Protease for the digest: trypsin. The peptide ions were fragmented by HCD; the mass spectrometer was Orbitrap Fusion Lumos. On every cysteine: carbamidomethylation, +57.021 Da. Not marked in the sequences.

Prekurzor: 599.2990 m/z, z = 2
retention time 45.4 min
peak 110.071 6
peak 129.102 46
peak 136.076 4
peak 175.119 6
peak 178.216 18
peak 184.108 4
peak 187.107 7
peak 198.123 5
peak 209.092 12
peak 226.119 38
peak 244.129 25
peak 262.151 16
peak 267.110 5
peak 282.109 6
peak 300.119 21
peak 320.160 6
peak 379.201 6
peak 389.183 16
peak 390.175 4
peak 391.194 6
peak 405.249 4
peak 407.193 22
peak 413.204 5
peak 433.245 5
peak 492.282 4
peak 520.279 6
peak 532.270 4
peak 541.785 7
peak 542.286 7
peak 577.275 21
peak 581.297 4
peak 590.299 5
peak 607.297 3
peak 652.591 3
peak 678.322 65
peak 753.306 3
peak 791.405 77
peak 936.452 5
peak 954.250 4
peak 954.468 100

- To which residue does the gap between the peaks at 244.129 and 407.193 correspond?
  Observed 163.064, residue mass 163.063, matched to tyrosine (Y).

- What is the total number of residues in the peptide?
  A total of 9 residues.

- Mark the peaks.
  y1	175.119
y2	262.151
y3	391.194
y4	577.275
y5	678.322
y6	791.405
y7	954.468
y8^2	541.785
b2	244.129
b3	407.193
b4	520.279
b7	936.452
b2-H2O	226.119
b3-H2O	389.183
a3	379.201
a4	492.282
parent-H2O^2	590.299
internal KYL	405.249
imm(Y)	136.076
y8^2 13C	542.286

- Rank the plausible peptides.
  - DKYLTWESR, 99%

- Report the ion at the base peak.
  The signal at m/z 954.468 is annotated y7: the last 7 residues (YLTWESR), charge 1+.

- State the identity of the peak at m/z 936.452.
  The peak at m/z 936.452 is the ion b7, which here means the first 7 residues (DKYLTWE), charge 1+.

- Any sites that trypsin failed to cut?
  The number of missed sites is 1: after K2.